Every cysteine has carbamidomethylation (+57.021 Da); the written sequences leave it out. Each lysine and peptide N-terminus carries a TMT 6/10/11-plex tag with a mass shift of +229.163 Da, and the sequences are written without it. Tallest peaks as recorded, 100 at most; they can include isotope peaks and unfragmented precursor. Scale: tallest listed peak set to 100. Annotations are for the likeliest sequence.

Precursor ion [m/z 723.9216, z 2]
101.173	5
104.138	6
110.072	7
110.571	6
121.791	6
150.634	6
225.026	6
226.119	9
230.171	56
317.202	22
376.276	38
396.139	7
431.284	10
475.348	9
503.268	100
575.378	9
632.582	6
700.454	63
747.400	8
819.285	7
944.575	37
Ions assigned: y1 = 376.276, y2 = 475.348, y4 = 700.454, y6 = 944.575, b1 = 317.202, b3 = 503.268, b5 = 747.400, int PQ = 226.119, intact tag = 230.171
First choice: SADPFPQVK
Probability correct: 99%
Competing matches: -
Specificity: one end was not made by the enzyme; Order taken from the database: A2-D3, P4-F5, P6-Q7

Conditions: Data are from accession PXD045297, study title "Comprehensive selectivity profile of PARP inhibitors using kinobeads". Taxon: Homo sapiens. The sample: material: lysate mix of HEK293, K-562, HepG2 cells and placenta; method: kinobeads pull-down, TMT labelled. Peptides were produced with trypsin as the protease.